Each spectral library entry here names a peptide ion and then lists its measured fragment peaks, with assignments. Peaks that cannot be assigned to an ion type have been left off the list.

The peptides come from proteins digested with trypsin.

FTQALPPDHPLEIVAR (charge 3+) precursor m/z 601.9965
120.081 : 60 immonium F
175.119 : 30 y1
200.103 : 8 internal-QA
221.128 : 17 a2
230.113 : 10 internal-TQ
231.113 : 10 b2-H2O
235.119 : 20 internal-HP
249.123 : 7 b2
301.151 : 11 internal-TQA
310.141 : 15 internal-PPD
350.145 : 10 internal-PDH
359.172 : 9 b3-H2O
399.249 : 8 y7++
447.198 : 14 internal-PPDH
448.215 : 9 b4
564.809 : 7 y10-H2O++
573.817 : 21 y10++
587.354 : 7 y5
622.343 : 100 y11++
797.487 : 47 y7
934.546 : 20 y8
1146.628 : 16 y10
1243.679 : 9 y11
Reliability: confident

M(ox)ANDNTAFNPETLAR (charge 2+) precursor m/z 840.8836
120.081 : 63 immonium F
155.081 : 21 b2-CH4SO
175.119 : 79 y1
191.085 : 43 a2
219.080 : 54 b2
246.156 : 21 y2
269.125 : 16 b3-CH4SO
460.288 : 22 y4
686.383 : 100 y6
800.427 : 57 y7
947.493 : 69 y8
1018.530 : 60 y9
1119.577 : 35 y10
1233.618 : 30 y11
1348.654 : 23 y12
1462.689 : 17 y13
Reliability: confident